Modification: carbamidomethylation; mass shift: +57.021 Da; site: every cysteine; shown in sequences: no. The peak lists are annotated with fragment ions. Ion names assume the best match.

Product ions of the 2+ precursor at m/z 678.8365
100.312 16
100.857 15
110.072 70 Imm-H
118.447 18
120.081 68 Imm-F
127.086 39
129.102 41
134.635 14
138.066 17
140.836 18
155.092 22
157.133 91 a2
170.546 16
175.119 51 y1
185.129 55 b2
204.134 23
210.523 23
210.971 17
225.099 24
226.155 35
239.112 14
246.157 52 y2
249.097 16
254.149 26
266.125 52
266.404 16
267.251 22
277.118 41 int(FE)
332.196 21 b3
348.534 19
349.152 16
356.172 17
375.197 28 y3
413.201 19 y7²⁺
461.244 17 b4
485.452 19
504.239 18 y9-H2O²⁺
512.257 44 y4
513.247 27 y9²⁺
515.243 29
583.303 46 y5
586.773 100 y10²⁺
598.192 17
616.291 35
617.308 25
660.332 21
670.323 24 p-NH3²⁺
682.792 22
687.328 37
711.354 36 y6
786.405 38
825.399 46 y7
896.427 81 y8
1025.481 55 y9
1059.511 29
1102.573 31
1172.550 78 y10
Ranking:
1) AIFEANQAHEAR (high, 99%)
Mass error: +0.2 ppm
Intensity explained: 56%
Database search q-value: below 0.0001
Neutral mass: 1355.658 Da

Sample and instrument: Sample origin: Marchantia polymorpha. Experimental condition: run type: fraction series; material: thallus with rhizoids; pooled conditions: Tak-1, Tak-2, Mpfer-1, Mpmri-1; extract: strong cation exchange fractionation; fraction: SCX fraction 8. Cleaved with trypsin. The spectra come from Q Exactive Plus, and fragmentation was by HCD.